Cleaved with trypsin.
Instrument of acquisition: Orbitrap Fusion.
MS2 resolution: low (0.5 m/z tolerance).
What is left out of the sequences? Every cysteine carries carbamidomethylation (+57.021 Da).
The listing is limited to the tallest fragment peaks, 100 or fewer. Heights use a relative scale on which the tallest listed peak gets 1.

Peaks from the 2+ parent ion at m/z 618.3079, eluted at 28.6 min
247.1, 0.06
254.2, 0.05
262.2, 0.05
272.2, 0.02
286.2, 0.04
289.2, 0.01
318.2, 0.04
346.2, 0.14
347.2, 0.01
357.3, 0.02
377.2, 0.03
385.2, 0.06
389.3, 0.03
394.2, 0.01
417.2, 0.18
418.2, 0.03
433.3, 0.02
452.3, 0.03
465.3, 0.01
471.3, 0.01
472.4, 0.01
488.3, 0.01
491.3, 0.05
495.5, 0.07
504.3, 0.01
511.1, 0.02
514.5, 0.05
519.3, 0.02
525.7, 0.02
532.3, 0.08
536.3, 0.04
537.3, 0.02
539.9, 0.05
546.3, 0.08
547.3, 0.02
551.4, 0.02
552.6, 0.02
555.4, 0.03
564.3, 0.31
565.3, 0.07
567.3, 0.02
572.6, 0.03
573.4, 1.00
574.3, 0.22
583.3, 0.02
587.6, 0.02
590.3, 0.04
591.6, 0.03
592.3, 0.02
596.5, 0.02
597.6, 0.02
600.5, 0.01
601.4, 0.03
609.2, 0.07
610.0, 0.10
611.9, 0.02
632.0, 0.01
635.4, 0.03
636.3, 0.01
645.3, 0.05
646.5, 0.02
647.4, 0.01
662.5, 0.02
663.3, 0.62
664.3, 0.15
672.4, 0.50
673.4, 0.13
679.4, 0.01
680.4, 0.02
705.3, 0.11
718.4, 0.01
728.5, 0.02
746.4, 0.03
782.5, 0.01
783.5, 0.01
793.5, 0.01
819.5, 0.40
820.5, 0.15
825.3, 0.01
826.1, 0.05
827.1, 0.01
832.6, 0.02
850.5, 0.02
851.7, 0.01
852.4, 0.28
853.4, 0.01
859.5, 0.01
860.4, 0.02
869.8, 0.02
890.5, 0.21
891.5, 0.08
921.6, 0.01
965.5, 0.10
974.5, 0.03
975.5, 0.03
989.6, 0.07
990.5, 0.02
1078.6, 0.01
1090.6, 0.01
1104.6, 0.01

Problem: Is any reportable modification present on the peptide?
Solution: No, none.

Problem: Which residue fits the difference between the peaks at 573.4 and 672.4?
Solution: The residue matching the gap of 99.0 is valine (V), residue mass 99.1.

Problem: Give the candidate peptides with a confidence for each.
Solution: MDVAFVPVDSR
Posterior probability: 99%

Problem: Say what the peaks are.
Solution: 247.1 (b2) | 262.2 (y2) | 318.2 (a3) | 346.2 (b3) | 377.2 (y3) | 389.3 (a4) | 417.2 (b4) | 418.2 (b4 M+1) | 536.3 (a5) | 546.3 (b5-H2O) | 547.3 (b5-H2O M+1) | 555.4 (y5-H2O) | 564.3 (b5) | 565.3 (b5 M+1) | 573.4 (y5) | 574.3 (y5 M+1) | 635.4 (a6) | 645.3 (b6-H2O) | 646.5 (b6-H2O M+1) | 663.3 (b6) | 664.3 (b6 M+1) | 672.4 (y6) | 673.4 (y6 M+1) | 819.5 (y7) | 820.5 (y7 M+1) | 890.5 (y8) | 891.5 (y8 M+1) | 974.5 (b9) | 975.5 (b9 M+1) | 989.6 (y9) | 990.5 (y9 M+1)

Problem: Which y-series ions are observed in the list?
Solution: y2, y3, y5, y6, y7, y8 and y9.

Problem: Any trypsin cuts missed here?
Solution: None present.

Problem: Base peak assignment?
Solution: Peak m/z 573.4 -> y5: the last 5 residues (PVDSR), charge 1+.